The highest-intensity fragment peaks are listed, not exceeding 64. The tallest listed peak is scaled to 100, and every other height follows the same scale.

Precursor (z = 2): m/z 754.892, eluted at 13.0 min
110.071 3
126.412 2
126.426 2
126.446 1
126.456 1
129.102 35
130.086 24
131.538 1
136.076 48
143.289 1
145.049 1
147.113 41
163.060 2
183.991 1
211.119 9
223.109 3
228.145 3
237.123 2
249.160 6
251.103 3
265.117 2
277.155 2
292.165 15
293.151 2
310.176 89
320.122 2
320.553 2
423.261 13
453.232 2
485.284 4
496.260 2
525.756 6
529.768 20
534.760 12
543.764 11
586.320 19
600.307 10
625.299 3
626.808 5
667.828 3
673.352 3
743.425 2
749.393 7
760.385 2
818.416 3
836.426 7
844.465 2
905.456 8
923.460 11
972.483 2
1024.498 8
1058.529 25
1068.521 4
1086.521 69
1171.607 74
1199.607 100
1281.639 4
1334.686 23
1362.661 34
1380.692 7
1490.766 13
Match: ARKETYSSYIYK
Match confidence: 99%
Calculated mass: 1507.7671 Da; Explained intensity: 85%; Stretches of unproven order: A1-R2, K3-E4, T5-Y6
Fragment annotation:
m/z 147.113: y1
m/z 310.176: y2
m/z 423.261: y3
m/z 673.352: y5
m/z 760.385: y6
m/z 1024.498: y8
m/z 1281.639: y10
m/z 228.145: b2
m/z 485.284: b4
m/z 749.393: b6
m/z 836.426: b7
m/z 923.460: b8
m/z 1086.521: b9
m/z 543.764: b9^2+
m/z 1199.607: b10
m/z 600.307: b10^2+
m/z 1362.661: b11
m/z 129.102: y1-18
m/z 130.086: y1-17
m/z 292.165: y2-18
m/z 293.151: y2-17
m/z 211.119: b2-17
m/z 818.416: b7-18
m/z 905.456: b8-18
m/z 453.232: b8-18^2+
m/z 1068.521: b9-18
m/z 534.760: b9-18^2+
m/z 1058.529: a9
m/z 1171.607: a10
m/z 223.109: int. YS-28
m/z 237.123: int. TY-28
m/z 249.160: int. YI-28
m/z 251.103: int. YS
m/z 265.117: int. TY
m/z 277.155: int. YI
m/z 136.076: Y immonium

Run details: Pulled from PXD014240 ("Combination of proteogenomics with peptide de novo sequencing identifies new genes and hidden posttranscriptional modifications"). Origin (species): Sordaria macrospora. The sample: strain: R19027 (wild type); genotype: wild type; genome: PRJNA391581; material: mycelium; time: 7 days; medium: BMM liquid medium; method: trypsin digestion, pH 8. Peptides were produced with trypsin as the protease.